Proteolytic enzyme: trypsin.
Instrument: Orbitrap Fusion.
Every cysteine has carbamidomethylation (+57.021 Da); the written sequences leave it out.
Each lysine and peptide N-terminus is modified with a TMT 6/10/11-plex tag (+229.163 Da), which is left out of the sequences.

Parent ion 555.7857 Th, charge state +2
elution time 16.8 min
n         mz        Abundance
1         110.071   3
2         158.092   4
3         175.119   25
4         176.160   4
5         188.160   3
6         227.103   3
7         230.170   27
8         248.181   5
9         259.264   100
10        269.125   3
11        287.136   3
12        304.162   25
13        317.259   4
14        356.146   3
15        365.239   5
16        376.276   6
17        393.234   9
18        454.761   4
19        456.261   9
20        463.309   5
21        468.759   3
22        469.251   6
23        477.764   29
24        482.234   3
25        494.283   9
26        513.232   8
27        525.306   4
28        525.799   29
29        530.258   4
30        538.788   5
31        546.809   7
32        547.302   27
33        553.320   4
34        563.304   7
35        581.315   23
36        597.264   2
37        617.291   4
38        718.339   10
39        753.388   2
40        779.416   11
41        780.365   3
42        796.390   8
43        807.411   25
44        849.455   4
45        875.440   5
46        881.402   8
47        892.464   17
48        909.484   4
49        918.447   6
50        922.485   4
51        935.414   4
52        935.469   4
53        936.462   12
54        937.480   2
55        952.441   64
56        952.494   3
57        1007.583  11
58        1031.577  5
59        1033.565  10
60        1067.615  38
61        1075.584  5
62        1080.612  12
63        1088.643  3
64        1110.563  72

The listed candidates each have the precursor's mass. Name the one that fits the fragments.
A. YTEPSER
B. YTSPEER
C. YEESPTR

B fits best. The b and y ions that match come to 8 for A, 10 for B and 4 for C.

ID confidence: good, 95%
Labelled peaks: 158.092 (y1-NH3+); 175.119 (y1+); 230.170 (cleaved tag); 287.136 (y2-NH3+); 304.162 (y2+); 356.146 (internal PEE); 365.239 (a1+); 393.234 (b1+); 494.283 (b2+); 513.232 (y4-NH3+); 530.258 (y4+); 553.320 (a3+); 563.304 (b3-H2O+); 581.315 (b3+); 617.291 (y5+); 718.339 (y6+); 779.416 (a5+); 807.411 (b5+); 918.447 (b6-H2O+); 936.462 (b6+); 1110.563 (precursor+)